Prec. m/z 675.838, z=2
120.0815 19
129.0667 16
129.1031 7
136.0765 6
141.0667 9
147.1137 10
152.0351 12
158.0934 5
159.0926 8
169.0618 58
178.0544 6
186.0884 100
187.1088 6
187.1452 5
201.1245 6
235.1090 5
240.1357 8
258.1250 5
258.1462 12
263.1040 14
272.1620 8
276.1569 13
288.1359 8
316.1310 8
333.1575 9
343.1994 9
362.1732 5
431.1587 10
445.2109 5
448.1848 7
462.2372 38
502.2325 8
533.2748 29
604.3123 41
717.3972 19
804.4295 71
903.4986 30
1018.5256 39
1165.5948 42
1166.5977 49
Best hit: GQFDVSIAAWEK - very high, 99%
Modified residues: none
Elemental formula: C62H91N15O19
Explained intensity: 90%
Species: Kuenenia stuttgartiensis
Measured neutral mass: 1349.661 Da
Order not fixed by the main ion series: G1-Q2
Interpreted peaks: 186.0884 b2 | 804.4295 y7 | 169.0618 b2-NH3 | 1166.5977 y10 M+1 | 1165.5948 y10 | 604.3123 y5 | 1018.5256 y9 | 462.2372 y3 | 903.4986 y8 | 533.2748 y4 | 717.3972 y6 | 120.0815 imm(F) | 263.1040 internal-FD | 276.1569 y2 | 258.1462 y2-H2O | 147.1137 y1 | 431.1587 b4-NH3 | 343.1994 internal-SIAA | 333.1575 b3 | 316.1310 b3-NH3 | 159.0926 imm(W) | 272.1620 internal-SIA | 129.1031 y1-H2O | 448.1848 b4 | 201.1245 internal-SI | 187.1088 internal-VS | 158.0934 a2 | 235.1090 internal-FD-CO | 258.1250 internal-AW | 445.2109 y3-NH3 | 362.1732 internal-FDV

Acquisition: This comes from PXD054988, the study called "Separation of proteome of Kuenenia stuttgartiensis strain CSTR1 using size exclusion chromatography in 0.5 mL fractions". The sample was sourced from Candidatus Kuenenia stuttgartensis. Conditions of this sample: run type: fraction series; strain: CSTR1; material: cell extract; extract: size exclusion fraction F3 (0.5 mL); fraction: F3. Proteolysis was carried out with trypsin. Acquisition details: instrument Orbitrap Fusion, fragmentation HCD.